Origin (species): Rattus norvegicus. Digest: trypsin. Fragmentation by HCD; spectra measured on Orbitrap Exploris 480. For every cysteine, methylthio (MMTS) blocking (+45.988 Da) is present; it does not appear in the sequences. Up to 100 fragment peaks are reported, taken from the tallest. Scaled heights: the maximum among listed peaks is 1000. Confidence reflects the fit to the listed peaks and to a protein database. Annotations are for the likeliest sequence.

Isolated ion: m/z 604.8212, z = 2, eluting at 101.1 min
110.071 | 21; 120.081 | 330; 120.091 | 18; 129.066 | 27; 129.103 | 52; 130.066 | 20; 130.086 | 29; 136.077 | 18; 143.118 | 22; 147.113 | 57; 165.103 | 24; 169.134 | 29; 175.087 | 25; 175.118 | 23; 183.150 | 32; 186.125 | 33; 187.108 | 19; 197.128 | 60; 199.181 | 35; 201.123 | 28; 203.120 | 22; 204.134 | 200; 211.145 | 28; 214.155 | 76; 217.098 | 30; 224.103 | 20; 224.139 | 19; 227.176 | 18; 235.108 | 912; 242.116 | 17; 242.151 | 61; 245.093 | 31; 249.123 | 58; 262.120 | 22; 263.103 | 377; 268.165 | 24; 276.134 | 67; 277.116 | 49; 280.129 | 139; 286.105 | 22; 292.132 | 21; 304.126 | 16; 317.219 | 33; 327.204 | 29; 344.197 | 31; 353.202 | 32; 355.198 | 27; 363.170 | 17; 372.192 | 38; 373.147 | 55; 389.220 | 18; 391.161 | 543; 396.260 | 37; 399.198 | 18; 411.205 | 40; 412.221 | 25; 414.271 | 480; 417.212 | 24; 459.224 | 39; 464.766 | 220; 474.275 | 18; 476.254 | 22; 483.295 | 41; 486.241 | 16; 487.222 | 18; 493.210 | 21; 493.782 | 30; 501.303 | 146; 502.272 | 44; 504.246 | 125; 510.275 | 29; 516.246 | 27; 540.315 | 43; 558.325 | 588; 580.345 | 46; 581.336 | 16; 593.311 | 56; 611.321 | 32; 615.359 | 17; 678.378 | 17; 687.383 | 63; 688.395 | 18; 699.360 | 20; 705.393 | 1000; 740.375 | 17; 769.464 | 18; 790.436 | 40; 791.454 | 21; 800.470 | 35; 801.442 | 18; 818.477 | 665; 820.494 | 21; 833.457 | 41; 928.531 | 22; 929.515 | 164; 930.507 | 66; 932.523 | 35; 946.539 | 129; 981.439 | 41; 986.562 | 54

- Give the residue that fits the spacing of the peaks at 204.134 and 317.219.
  With a residue mass of 113.084, leucine or isoleucine (L/I) matches the gap of 113.085.

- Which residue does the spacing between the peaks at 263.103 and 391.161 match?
  The two peaks differ by 128.058; this matches glutamine (Q), residue mass 128.059.

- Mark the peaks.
  147.113 → y1
204.134 → y2
317.219 → y3
414.271 → y4
501.303 → y5
558.325 → y6
705.393 → y7
353.202 → y7++
818.477 → y8
946.539 → y9
263.103 → b2
391.161 → b3
504.246 → b4
129.103 → y1-H2O
130.086 → y1-NH3
186.125 → y2-H2O
187.108 → y2-NH3
396.260 → y4-H2O
483.295 → y5-H2O
242.151 → y5-H2O++
540.315 → y6-H2O
687.383 → y7-H2O
344.197 → y7-H2O++
800.470 → y8-H2O
928.531 → y9-H2O
929.515 → y9-NH3
464.766 → y9-H2O++
245.093 → b2-H2O
373.147 → b3-H2O
487.222 → b4-NH3
235.108 → a2
363.170 → a3
183.150 → internal-PL-CO
211.145 → internal-PL
224.103 → internal-GSP-H2O
242.116 → internal-GSP
268.165 → internal-PLG
276.134 → internal-FQ
355.198 → internal-GSPL
389.220 → internal-FQL
120.081 → imm F

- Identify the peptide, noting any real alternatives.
  DFQLFGSPLGK
Reliability: high

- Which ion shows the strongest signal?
  Identity of m/z 705.393: y7 - the last 7 residues (FGSPLGK), charge 1+.

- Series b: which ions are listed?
  b2, b3 and b4.

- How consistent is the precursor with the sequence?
  The computed m/z is 604.8191; the error is therefore +3.4 ppm.

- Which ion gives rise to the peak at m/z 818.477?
  The peak at m/z 818.477 is the ion y8, which here means the last 8 residues (LFGSPLGK), charge 1+.